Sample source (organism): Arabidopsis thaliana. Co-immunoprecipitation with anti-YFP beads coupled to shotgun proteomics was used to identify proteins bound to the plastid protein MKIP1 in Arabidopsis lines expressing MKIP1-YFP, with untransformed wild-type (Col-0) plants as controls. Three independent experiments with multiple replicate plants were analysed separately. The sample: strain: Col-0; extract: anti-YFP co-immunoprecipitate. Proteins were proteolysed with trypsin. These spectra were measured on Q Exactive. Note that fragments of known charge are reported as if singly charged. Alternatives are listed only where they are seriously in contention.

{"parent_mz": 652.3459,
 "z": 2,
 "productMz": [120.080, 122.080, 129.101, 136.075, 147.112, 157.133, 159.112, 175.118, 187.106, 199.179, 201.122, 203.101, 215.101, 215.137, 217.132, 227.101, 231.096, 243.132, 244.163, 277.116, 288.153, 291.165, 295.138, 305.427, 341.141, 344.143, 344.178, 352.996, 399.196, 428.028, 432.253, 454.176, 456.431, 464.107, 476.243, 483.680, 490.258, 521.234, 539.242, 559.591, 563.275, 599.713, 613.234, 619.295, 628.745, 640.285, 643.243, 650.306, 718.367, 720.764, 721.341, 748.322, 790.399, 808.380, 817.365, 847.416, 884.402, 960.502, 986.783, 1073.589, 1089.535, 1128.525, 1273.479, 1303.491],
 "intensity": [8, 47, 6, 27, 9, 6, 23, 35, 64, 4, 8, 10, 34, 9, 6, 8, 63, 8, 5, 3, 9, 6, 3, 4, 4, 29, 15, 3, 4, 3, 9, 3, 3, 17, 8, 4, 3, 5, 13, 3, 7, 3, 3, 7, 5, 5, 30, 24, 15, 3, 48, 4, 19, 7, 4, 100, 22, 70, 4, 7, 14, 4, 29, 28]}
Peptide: TEIIGGSVDGTVR (confidence 99%)
Molecular formula: C54H94N16O21 | Error: -0.5 ppm | Matched intensity: 33% | Bond coverage: 6 of 12 | Measured neutral mass: 1302.677 Da
Interpreted peaks:
m/z 847.416: y9
m/z 960.502: y10
m/z 231.096: b2
m/z 175.118: y1
m/z 790.399: y8
m/z 344.178: b3
m/z 203.101: a2
m/z 432.253: y4
m/z 1073.589: y11